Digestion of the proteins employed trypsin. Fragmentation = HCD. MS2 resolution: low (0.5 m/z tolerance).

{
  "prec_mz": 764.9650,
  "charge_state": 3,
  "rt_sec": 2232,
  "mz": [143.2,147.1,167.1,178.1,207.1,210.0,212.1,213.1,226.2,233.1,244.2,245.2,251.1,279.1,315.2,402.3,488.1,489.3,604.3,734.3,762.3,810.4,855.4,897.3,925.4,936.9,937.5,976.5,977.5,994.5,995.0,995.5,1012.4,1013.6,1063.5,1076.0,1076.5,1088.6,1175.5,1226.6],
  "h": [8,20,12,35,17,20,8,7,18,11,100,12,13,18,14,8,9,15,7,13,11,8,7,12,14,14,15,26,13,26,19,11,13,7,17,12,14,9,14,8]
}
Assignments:
b(2)	143.2
y(1)	147.1
y(2)-H2O	226.2
y(2)	244.2
y(3)	315.2
y(4)	402.3
y(5)	489.3
y(6)	604.3
y(15)++	936.9
y(9)	976.5
y(9) isotope	977.5
y(16)++	994.5
y(10)	1063.5
y(17)++	1076.0
y(11)	1226.6
Call: AAYDYC(cam)EH(cam)YSPDC(cam)DSSAPK
P(correct): 55%
Other candidates: AAYDYC(cam)E(cam)HYSPDC(cam)DSSAPK (20%)
These differ only in where the modification sits.
Neutral mass: 2291.873 Da